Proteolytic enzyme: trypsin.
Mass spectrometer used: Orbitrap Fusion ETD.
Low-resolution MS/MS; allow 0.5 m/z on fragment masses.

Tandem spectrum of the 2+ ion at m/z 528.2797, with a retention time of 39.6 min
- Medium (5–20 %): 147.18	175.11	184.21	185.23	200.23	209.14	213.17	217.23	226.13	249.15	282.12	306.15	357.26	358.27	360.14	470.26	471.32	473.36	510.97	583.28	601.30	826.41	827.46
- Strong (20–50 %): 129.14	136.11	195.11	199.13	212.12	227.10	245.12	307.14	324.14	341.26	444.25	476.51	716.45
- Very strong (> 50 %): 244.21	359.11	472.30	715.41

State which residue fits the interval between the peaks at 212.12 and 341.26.
It works out to 129.14, which fits glutamate (E) (residue mass 129.04).

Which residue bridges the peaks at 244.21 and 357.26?
Observed 113.05, residue mass 113.08, matched to leucine or isoleucine (L/I).

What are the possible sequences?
{"NPEPFNIPK": 0.99}

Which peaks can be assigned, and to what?
mz,ion
147.18,y1
244.21,y2
357.26,y3
471.32,y4
715.41,y6
358.27,y6²⁺
212.12,b2
341.26,b3
129.14,y1-H2O
226.13,y2-H2O
601.30,y5-NH3
195.11,b2-NH3
324.14,b3-NH3
184.21,a2
716.45,y6+i

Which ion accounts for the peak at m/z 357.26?
m/z 357.26 is labelled y3, which refers to the last 3 residues (IPK), charge 1+.

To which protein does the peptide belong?
Response regulator receiver (CheY-like) modulated diguanylate cyclase/phosphodiesterase (NU08_4304, A0A444VTB6, Flavobacterium anhuiense), residues 2379 to 2387 (not unique: other genes encoding it, 1).

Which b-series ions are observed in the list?
b2 and b3.

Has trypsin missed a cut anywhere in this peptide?
No missed sites.